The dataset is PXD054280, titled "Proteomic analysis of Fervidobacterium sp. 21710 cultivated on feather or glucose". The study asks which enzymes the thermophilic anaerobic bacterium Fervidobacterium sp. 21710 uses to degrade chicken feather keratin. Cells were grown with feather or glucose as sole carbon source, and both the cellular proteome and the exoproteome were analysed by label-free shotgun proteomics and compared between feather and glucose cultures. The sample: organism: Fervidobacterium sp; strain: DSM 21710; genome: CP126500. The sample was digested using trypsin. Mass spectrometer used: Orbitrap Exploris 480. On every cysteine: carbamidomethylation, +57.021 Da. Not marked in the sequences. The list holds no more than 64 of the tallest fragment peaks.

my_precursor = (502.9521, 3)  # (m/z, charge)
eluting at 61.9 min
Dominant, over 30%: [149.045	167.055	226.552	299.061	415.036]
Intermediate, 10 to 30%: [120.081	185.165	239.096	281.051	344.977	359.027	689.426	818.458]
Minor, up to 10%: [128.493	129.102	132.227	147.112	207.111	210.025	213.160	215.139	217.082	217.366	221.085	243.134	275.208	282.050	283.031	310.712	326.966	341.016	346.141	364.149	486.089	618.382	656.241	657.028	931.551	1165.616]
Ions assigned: 120.081 = imm. F; 129.102 = y1-H2O; 147.112 = y1; 185.165 = a2; 213.160 = b2; 275.208 = y2; 618.382 = y5; 689.426 = y6; 818.458 = y7; 931.551 = y8
Best candidate: VLESFLEAETLKK
Chance of being right: 0.99
Modified residues: none; Error: +0.2 ppm; Matched intensity: 18%; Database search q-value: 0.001; Observed mass: 1505.834 Da; Residues the ladder does not order: V1-L2, E3-F5, E9-L11